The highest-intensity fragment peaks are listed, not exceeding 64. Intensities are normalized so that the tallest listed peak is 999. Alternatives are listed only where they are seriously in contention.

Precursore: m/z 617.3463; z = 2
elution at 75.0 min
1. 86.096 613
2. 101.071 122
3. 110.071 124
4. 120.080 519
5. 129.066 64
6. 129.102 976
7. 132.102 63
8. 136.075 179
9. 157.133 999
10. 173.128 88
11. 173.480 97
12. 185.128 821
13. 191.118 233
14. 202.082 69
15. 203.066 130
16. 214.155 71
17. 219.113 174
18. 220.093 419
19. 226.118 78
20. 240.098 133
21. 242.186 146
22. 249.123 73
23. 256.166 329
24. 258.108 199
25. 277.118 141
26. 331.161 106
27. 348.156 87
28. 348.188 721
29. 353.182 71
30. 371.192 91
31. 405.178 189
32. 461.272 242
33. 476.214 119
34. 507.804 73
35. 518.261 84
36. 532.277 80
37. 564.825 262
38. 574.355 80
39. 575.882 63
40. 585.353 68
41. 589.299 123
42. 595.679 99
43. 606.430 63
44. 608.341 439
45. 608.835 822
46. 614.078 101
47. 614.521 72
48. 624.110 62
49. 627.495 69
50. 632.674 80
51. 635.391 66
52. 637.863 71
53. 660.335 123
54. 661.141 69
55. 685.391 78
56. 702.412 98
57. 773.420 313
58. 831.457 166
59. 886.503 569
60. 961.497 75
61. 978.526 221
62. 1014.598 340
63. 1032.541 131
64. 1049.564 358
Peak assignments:
  220.093 y(2) +NS
  348.188 y(3) +K
  461.272 y(4) +I
  574.355 y(5) +I
  702.412 y(6) +Q
  831.457 y(7) +E
  978.526 y(8) +F
  1049.564 y(9) +A
  185.128 b(2) +AL
  256.166 b(3) +A
  532.277 b(5) +FE
  660.335 b(6) +Q
  773.420 b(7) +I
  886.503 b(8) +I
  1014.598 b(9) +K
  507.804 b(9) 2+
  564.825 b(10) 2+ +N
  202.082 y(2)-H2O
  203.066 y(2)-NH3
  331.161 y(3)-NH3
  685.391 y(6)-NH3
  961.497 y(8)-NH3
  1032.541 y(9)-NH3
  157.133 a(2)
  608.341 prec-H2O 2+
  608.835 prec-NH3 2+
  191.118 int(AF-CO)
  219.113 int(AF)
  240.098 int(EQ-H2O)
  242.186 int(IK)
  249.123 int(FE-CO)
  258.108 int(EQ)
  277.118 int(FE)
  348.156 int(AFE)
  353.182 int(EQI-H2O)
  371.192 int(EQI)
  405.178 int(FEQ)
  476.214 int(AFEQ)
  518.261 int(FEQI)
  86.096 Imm-L/I
  101.071 Imm-Q
  120.080 Imm-F
Peptide candidates:
1. ALAFEQIIKNS 0.99
PTMs: none
Formula: C56H92N14O17
Error: +1.3 ppm
Explained intensity: 80%
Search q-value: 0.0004
Protein: Cytoplasmic dynein 2 heavy chain 1 (DYNC2H1, Q8NCM8)
Organism: Homo sapiens
Precursor neutral mass: 1232.678 Da
Stretches of unproven order: A1-L2

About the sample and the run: Origin (species): Homo sapiens. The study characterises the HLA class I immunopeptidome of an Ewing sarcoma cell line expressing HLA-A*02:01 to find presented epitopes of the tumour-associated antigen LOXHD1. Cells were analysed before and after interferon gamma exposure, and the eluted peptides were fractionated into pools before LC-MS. Sample details: run type: fraction series; strain: SK-N-MC expressing HLA-A*02:01; material: cells; health: Ewing sarcoma; treatment: interferon gamma; dose: 100 IU/mL; time: 24 h; extract: HLA class I peptides (bb7.2 immunoprecipitation); fraction: 7. Which protease was used? None; the peptides were measured undigested. Setup: Orbitrap Fusion, HCD.